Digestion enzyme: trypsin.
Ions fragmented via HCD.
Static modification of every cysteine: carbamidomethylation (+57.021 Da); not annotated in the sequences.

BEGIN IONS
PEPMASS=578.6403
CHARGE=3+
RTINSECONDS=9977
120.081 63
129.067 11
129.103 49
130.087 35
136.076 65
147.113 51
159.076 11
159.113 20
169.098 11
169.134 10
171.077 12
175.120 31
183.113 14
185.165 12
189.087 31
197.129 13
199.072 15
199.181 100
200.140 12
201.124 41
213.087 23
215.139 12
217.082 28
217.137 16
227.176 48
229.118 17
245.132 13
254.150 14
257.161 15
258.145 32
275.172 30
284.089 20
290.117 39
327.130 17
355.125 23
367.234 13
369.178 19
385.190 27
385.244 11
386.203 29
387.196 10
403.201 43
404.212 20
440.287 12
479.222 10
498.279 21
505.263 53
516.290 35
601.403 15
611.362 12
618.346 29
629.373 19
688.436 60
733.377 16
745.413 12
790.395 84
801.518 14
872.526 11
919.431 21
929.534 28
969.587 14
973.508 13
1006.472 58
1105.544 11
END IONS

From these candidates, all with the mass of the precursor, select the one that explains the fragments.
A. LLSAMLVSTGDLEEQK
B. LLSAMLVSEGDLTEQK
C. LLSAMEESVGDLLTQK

B fits best. The number of matched b and y ions is 10 for A, 14 for B and 5 for C.

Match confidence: 0.99
Peak annotations: {"129.103": "y1-H2O", "130.087": "y1-NH3", "147.113": "y1", "159.076": "int. SA", "183.113": "int. LS-H2O", "189.087": "int. SE-CO", "197.129": "int. LT-H2O", "199.072": "int. SE-H2O", "199.181": "a2", "201.124": "int. LS", "215.139": "int. LT", "217.082": "int. SE", "217.137": "int. ML-CO", "227.176": "b2", "229.118": "int. DL", "245.132": "int. ML", "257.161": "y2-H2O", "258.145": "y2-NH3", "275.172": "y2", "290.117": "int. SAM", "367.234": "b4-H2O", "385.244": "b4", "386.203": "y3-H2O", "403.201": "int. LSAM", "404.212": "y3", "498.279": "b5-H2O", "505.263": "y4", "516.290": "b5", "611.362": "b6-H2O", "618.346": "y5", "629.373": "b6", "733.377": "y6", "790.395": "y7", "919.431": "y8", "1006.472": "y9", "1105.544": "y10"}